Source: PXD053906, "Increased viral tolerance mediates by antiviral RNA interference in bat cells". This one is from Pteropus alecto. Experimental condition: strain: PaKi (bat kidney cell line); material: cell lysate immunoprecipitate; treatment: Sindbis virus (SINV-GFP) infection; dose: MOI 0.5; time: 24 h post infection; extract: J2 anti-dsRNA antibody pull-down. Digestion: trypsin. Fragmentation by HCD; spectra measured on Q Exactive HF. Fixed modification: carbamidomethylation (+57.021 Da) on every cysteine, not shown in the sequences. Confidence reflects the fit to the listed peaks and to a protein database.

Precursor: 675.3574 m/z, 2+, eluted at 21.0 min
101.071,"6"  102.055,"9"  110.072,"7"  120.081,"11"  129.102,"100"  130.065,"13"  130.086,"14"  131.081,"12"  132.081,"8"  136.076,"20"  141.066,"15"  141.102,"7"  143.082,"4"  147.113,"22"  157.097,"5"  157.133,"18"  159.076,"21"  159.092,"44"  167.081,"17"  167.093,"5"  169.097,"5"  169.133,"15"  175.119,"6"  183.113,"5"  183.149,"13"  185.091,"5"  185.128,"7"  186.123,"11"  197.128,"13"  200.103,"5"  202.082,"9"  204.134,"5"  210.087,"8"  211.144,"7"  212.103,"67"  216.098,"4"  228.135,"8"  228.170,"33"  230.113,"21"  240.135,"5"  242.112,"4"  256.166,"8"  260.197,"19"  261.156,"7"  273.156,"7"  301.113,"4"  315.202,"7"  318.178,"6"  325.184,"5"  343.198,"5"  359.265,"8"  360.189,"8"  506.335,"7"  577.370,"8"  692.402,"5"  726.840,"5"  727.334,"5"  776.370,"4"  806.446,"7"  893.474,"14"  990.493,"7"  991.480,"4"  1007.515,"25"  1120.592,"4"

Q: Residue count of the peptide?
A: Its length is 13 residues.

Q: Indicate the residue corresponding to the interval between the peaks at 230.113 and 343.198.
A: The residue matching the gap of 113.085 is leucine or isoleucine (L/I), residue mass 113.084.

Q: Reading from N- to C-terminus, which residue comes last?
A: It is lysine (K).

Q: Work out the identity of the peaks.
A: y(1) = 147.11, y(2) = 260.20, y(3) = 359.27, y(4) = 506.34, y(5) = 577.37, y(6) = 692.40, y(7) = 806.45, y(8) = 893.47, y(9) = 1007.52, y(10) = 1120.59, b(2) = 159.08, b(3) = 230.11, b(4) = 343.20, y(1)-18 = 129.10, y(1)-17 = 130.09, y(9)-17 = 990.49, b(2)-18 = 141.07, b(3)-18 = 212.10, b(4)-18 = 325.18, a(2) = 131.08, a(4) = 315.20, internal-NDA = 301.11, internal-AFV = 318.18, imm(F) = 120.08

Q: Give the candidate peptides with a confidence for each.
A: ASALNSNDAFVLK (confident)